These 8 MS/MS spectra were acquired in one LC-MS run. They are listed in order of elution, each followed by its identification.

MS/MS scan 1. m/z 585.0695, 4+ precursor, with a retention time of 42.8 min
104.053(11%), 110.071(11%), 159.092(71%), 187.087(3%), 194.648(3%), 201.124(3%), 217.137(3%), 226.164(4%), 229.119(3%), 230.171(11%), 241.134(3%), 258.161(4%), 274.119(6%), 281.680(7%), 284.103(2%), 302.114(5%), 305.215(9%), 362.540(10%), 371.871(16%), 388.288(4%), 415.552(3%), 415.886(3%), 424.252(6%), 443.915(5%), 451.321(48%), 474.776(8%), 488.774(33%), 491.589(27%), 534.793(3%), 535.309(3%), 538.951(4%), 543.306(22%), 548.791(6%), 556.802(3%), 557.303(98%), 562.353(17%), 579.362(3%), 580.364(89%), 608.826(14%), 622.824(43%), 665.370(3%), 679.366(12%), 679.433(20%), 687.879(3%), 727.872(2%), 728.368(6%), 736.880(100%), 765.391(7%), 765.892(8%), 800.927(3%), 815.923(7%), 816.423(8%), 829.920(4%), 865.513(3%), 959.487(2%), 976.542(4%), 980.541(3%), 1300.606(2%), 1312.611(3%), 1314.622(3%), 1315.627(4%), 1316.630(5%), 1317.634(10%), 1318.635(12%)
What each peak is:
mz,ion
451.321,y1
226.164,y1(2+)
580.364,y2
679.433,y3
865.513,y4
980.541,y5
424.252,b4(2+)
976.542,b5
488.774,b5(2+)
557.303,b6(2+)
371.871,b6(3+)
622.824,b7(2+)
415.552,b7(3+)
679.366,b8(2+)
736.880,b9(2+)
491.589,b9(3+)
829.920,b10(2+)
562.353,y2-H2O
281.680,y2-H2O(2+)
548.791,b6-NH3(2+)
727.872,b9-H2O(2+)
728.368,b9-NH3(2+)
201.124,int(ID-CO)
229.119,int(ID)
274.119,int(DW-CO)
302.114,int(DW)
104.053,immonium M
110.071,immonium H
159.092,immonium W
305.215,tag ion
415.886,b7(3+) iso1
Sequences that fit:
- RK[+304.2071]EEEHMIDWVEK[+304.2071] (0.99)

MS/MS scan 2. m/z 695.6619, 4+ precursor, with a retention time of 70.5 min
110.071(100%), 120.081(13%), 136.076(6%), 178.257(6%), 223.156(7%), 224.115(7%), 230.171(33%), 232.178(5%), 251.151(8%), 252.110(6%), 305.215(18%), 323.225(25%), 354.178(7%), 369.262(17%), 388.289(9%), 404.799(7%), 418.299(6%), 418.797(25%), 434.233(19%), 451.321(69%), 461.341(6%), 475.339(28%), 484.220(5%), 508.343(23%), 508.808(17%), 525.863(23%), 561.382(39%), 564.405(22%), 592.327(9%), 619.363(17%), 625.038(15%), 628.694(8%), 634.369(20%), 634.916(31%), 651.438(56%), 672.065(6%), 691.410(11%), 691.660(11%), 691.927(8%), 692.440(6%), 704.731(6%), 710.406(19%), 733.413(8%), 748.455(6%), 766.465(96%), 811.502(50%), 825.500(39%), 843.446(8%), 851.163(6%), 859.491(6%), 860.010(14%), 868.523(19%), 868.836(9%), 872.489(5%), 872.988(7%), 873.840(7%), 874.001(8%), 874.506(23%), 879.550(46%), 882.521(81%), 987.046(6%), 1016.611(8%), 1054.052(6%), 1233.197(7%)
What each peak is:
mz,ion
451.321,y1
564.405,y2
651.438,y3
766.465,y4
879.550,y5
1016.611,y6
508.808,y6(2+)
369.262,b1(2+)
418.797,b2(2+)
475.339,b3(2+)
525.863,b4(2+)
561.382,b5(2+)
634.916,b6(2+)
825.500,b10(2+)
882.521,b11(2+)
634.369,b12(3+)
672.065,b13(3+)
710.406,b14(3+)
748.455,y4-H2O
874.001,b11-NH3(2+)
691.410,parent-NH3(4+)
223.156,int(HL-CO)
224.115,int(NH-CO)
251.151,int(HL)
252.110,int(NH)
110.071,immonium H
120.081,immonium F
305.215,tag ion
691.660,parent-NH3(4+) iso1
Sequences that fit:
- [+304.2071]-K[+304.2071]VITAFND[-18.0106]GLNHLDSLK[+304.2071] (0.85)
- something else (0.15)

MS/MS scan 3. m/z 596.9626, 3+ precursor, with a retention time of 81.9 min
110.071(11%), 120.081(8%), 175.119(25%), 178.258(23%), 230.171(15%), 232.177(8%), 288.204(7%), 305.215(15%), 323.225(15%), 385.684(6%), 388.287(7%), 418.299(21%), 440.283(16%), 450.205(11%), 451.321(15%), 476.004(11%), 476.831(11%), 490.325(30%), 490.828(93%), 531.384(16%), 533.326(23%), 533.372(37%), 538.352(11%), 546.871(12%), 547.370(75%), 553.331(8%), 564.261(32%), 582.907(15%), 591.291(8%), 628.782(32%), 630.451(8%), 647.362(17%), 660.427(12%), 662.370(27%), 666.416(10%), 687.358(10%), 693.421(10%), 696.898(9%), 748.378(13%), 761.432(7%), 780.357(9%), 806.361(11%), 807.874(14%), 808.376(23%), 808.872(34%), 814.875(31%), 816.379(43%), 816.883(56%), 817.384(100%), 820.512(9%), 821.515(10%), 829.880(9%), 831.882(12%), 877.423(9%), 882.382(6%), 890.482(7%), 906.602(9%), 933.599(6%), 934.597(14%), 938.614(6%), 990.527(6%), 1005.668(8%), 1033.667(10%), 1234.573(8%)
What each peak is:
mz,ion
175.119,y1
748.378,y6
450.205,y7(2+)
564.261,y9(2+)
628.782,y10(2+)
418.299,b1
533.326,b2
662.370,b3
761.432,b4
890.482,b5
882.382,y7-NH3
591.291,parent-NH3(3+)
305.215,tag ion
Sequences that fit:
- [+304.2071]-IDEVEEMLTNNR plus a sodium ion in place of a proton (+21.982 Da), site not determined (0.90)

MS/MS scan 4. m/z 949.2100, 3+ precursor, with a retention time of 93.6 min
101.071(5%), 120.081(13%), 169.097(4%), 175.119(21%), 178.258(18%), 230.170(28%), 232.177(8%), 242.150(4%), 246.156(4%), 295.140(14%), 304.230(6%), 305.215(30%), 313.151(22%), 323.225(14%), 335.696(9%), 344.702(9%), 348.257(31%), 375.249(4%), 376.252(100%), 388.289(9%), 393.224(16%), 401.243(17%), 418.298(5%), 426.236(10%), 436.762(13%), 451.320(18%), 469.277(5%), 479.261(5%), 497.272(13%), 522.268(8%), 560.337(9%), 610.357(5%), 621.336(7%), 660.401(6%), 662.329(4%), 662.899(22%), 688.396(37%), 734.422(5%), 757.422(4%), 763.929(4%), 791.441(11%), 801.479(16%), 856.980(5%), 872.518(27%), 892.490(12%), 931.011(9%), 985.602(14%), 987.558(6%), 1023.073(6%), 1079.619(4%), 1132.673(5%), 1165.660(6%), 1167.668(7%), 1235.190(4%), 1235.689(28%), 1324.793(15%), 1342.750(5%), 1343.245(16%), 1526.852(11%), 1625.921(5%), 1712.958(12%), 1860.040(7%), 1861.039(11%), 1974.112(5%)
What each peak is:
mz,ion
175.119,y1
246.156,y2
393.224,y3
522.268,y4
621.336,y5
734.422,y6
791.441,y7
892.490,y8
1324.793,y9
662.899,y9(2+)
1526.852,y11
763.929,y11(2+)
1625.921,y12
1712.958,y13
856.980,y13(2+)
1235.190,y20(2+)
376.252,b1
560.337,b3
688.396,b4
801.479,b5
872.518,b6
985.602,b7
1132.673,b8
348.257,a1
660.401,a4
242.150,int(QL)
295.140,int(PSQ-H2O)
313.151,int(PSQ)
426.236,int(PSQL)
497.272,int(PSQLA)
610.357,int(PSQLAL)
101.071,immonium Q
120.081,immonium F
305.215,tag ion
1235.689,y20(2+) iso1
Sequences that fit:
- [+304.2071]-APSQLALFSVSDK[+304.2071]TGLVEFAR via the M+1 peak (0.99)

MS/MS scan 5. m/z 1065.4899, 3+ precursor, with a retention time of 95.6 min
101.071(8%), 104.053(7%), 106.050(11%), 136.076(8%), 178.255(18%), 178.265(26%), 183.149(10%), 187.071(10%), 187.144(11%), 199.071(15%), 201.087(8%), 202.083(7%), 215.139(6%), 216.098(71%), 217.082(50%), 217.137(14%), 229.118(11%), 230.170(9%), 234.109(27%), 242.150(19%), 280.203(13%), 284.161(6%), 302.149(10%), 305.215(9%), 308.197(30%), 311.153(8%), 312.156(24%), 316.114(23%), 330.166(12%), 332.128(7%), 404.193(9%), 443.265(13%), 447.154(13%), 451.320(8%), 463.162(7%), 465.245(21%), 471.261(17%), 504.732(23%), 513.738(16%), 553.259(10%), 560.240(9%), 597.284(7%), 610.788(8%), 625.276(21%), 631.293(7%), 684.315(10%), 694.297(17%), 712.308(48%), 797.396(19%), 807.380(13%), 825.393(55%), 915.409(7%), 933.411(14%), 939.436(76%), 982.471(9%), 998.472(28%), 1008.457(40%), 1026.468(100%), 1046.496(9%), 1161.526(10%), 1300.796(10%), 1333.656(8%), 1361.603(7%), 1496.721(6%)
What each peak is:
mz,ion
106.050,y1
234.109,y2
465.245,b1
625.276,b2
712.308,b3
825.393,b4
939.436,b5
1026.468,b6
1333.656,b9
1496.721,b10
216.098,y2-H2O
217.082,y2-NH3
330.166,y3-NH3
694.297,b3-H2O
1008.457,b6-H2O
597.284,a2
684.315,a3
797.396,a4
998.472,a6
187.071,int(DA)
187.144,int(TL-CO)
201.087,int(AE)
202.083,int(NS)
215.139,int(TL)
229.118,int(ID)
242.150,int(QI)
308.197,int(PPL)
316.114,int(DAE)
332.128,int(AEM)
447.154,int(DAEM)
463.162,int(C[+57.0215]SSQ)
471.261,int(PPLY)
631.293,int(PPLYC[+57.0215])
101.071,immonium Q
104.053,immonium M
136.076,immonium Y
305.215,tag ion
Sequences that fit:
- [+304.2071]-C[+57.0215]C[+57.0215]SINSPPLYC[+57.0215]SSQIDAEMIDTLQS via the M+1 peak (0.90)

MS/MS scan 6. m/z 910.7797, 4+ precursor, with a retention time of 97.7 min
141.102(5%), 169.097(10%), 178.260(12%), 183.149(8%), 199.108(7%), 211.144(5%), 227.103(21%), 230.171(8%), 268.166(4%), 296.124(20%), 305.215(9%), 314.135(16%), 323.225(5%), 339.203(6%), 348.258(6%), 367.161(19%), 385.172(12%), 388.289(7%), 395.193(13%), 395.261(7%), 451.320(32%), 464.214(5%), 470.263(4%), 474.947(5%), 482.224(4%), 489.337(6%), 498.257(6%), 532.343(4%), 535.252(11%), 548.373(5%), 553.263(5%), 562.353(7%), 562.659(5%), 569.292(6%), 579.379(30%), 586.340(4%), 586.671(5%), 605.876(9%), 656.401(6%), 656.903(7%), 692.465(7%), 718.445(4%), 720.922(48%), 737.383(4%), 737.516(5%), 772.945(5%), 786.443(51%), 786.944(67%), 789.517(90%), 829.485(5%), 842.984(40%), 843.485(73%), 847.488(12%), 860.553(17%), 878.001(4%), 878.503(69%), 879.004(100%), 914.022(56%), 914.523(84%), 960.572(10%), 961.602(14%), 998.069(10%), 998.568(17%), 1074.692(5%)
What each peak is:
mz,ion
451.320,y1
579.379,y2
692.465,y3
789.517,y4
395.261,y4(2+)
860.553,y5
961.602,y6
1074.692,y7
737.516,b1
532.343,b5(2+)
605.876,b6(2+)
656.401,b7(2+)
720.922,b8(2+)
786.443,b9(2+)
842.984,b10(2+)
878.503,b11(2+)
914.022,b12(2+)
998.069,b14(2+)
562.353,y2-NH3
141.102,int(AP-CO)
169.097,int(AP)
183.149,int(PI-CO)
199.108,int(PT)
211.144,int(PI)
227.103,int(PE)
296.124,int(PES-H2O)
314.135,int(PES)
339.203,int(PIQ)
385.172,int(APES)
395.193,int(PAPE)
482.224,int(PAPES)
498.257,int(PESAL)
553.263,int(PAPESA)
569.292,int(PESALA)
305.215,tag ion
656.903,b7(2+) iso1
786.944,b9(2+) iso1
843.485,b10(2+) iso1
879.004,b11(2+) iso1
914.523,b12(2+) iso1
998.568,b14(2+) iso1
Sequences that fit:
- [+304.2071]-K[+304.2071]GPTAFTEMLAAPAPESALAITAPIQK[+304.2071] via the M+3 peak (0.99)

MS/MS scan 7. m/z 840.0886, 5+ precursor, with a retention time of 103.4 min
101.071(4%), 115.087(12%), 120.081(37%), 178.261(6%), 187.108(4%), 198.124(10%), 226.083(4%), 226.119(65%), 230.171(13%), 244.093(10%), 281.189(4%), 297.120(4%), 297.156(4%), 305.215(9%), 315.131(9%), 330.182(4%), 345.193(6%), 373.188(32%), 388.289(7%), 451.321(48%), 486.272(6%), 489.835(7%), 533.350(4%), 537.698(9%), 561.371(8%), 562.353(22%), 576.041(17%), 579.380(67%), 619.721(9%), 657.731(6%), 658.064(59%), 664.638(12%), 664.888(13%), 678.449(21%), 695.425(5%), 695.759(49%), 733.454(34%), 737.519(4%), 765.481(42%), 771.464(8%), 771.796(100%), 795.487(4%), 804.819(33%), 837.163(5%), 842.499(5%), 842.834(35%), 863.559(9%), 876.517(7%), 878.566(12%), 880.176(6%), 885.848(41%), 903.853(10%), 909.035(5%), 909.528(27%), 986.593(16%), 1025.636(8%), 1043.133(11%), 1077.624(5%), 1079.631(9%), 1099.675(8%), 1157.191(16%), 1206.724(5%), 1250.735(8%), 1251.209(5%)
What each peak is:
mz,ion
451.321,y1
579.380,y2
678.449,y3
765.481,y4
878.566,y5
1025.636,y6
1250.735,y8
737.519,b1
489.835,b4(2+)
533.350,b5(2+)
537.698,b7(3+)
863.559,b8(2+)
576.041,b8(3+)
619.721,b9(3+)
986.593,b10(2+)
658.064,b10(3+)
1043.133,b11(2+)
695.759,b11(3+)
1099.675,b12(2+)
733.454,b12(3+)
1157.191,b13(2+)
771.796,b13(3+)
1206.724,b14(2+)
804.819,b14(3+)
842.834,b15(3+)
885.848,b16(3+)
909.528,b17(3+)
561.371,y2-H2O
562.353,y2-NH3
187.108,int(SV)
198.124,int(PQ-CO)
226.083,int(NE-H2O)
226.119,int(PQ)
244.093,int(NE)
297.120,int(NEA-H2O)
297.156,int(APQ)
315.131,int(NEA)
373.188,int(PQF)
486.272,int(PQFL)
101.071,immonium Q
120.081,immonium F
305.215,tag ion
Sequences that fit:
- [+304.2071]-K[+304.2071]AGLSLK[+304.2071]DMDLIDVNEAFAPQFLSVQK[+304.2071] via the M+2 peak (0.95)

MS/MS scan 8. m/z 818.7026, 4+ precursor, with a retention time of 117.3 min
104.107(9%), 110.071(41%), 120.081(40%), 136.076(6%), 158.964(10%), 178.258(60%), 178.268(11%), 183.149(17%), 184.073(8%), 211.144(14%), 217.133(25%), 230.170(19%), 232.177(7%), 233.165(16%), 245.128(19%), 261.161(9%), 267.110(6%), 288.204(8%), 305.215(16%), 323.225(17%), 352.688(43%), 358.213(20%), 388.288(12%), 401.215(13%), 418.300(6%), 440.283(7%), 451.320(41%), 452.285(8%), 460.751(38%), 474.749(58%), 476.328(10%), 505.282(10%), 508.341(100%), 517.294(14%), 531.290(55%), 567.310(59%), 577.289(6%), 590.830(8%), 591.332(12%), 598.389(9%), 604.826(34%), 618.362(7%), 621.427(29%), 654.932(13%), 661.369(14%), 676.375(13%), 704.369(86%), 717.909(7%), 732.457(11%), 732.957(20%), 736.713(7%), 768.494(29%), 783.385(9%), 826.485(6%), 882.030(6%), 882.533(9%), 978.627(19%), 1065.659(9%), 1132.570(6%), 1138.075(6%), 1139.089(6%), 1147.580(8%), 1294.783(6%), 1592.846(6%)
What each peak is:
mz,ion
451.320,y1
508.341,y2
621.427,y3
768.494,y4
978.627,y6
1065.659,y7
452.285,b1
567.310,b2
704.369,b3
352.688,b3(2+)
401.215,b4(2+)
474.749,b5(2+)
531.290,b6(2+)
604.826,b7(2+)
661.369,b8(2+)
717.909,b9(2+)
1138.075,b16-H2O(2+)
676.375,a3
183.149,int(PI-CO)
211.144,int(PI)
217.133,int(PF-CO)
233.165,int(FL-CO)
245.128,int(PF)
261.161,int(FL)
267.110,int(EH)
358.213,int(PFL)
505.282,int(PFLF)
618.362,int(PFLFI)
110.071,immonium H
120.081,immonium F
305.215,tag ion
Sequences that fit:
- [+304.2071]-FDHPFLFIIFEEHTQSPIFLGK[+304.2071] via the M+1 peak (0.95)

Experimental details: In terms of species, the sample is from Mus musculus. Recorded for this sample: material: heart. Digestion enzyme: trypsin. Instrument: Orbitrap Fusion Lumos, HCD.